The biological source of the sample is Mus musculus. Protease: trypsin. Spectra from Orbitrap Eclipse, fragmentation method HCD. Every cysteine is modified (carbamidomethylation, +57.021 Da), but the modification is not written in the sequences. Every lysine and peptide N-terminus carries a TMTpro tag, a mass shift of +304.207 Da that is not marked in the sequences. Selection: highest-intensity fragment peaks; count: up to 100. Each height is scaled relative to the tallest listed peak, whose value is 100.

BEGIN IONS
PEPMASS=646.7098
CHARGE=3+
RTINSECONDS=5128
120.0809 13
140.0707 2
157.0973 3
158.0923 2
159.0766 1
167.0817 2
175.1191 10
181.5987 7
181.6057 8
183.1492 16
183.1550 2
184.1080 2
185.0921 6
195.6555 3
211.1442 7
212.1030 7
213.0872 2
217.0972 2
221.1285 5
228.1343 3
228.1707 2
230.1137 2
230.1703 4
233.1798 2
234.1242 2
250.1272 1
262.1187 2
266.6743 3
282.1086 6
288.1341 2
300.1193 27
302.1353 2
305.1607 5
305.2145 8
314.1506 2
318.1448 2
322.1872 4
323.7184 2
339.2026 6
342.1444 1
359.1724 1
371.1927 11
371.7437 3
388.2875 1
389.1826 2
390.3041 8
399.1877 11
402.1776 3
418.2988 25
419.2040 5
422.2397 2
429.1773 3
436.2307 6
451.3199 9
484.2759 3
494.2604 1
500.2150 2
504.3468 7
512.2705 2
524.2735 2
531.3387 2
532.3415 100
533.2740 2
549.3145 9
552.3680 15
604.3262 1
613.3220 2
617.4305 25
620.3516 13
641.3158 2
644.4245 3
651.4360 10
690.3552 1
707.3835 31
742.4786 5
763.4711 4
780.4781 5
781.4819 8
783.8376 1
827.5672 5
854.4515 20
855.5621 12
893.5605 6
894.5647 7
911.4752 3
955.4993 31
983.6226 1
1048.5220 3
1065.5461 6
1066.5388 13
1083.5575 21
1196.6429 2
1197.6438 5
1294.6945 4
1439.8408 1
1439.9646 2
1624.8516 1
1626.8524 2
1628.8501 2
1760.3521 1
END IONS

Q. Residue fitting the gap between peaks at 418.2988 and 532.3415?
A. Between the peaks lies a gap of 114.0427, matching asparagine (N), for which the residue mass is 114.0429.

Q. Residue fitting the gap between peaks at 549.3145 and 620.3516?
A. A residue mass of 71.0371, that of alanine (A), matches the observed gap of 71.0371.

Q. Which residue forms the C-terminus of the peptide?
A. R = arginine.

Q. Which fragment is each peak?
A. b2 = 532.3415 | y6 = 707.3835 | y8 = 955.4993 | b1 = 418.2988 | a3 = 617.4305 | y9 = 1083.5575 | y7 = 854.4515 | internal-LP-28 = 183.1492 | y5 = 620.3516 | F immonium = 120.0809 | y9-17 = 1066.5388 | b5 = 855.5621 | y1 = 175.1191 | y4 = 549.3145 | a1 = 390.3041 | whole tag = 305.2145 | internal-QT-18 = 212.1030 | internal-LP = 211.1442 | a2 = 504.3468 | internal-PIQ = 339.2026 | y9-18 = 1065.5461 | y3 = 436.2307 | b4 = 742.4786 | y3-17 = 419.2040 | y2-17 = 305.1607 | a5 = 827.5672 | y2 = 322.1872 | internal-NL = 228.1343 | internal-NF-28 = 234.1242 | y10 = 1196.6429 | internal-QT = 230.1137 | y1-17 = 158.0923 | internal-NF = 262.1187 | y9-18^2 = 533.2740 | internal-SA = 159.0766 | b6 = 983.6226 | y6-17 = 690.3552

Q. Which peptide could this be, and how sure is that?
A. INLPIQTFSALNFR
Conf.: 99%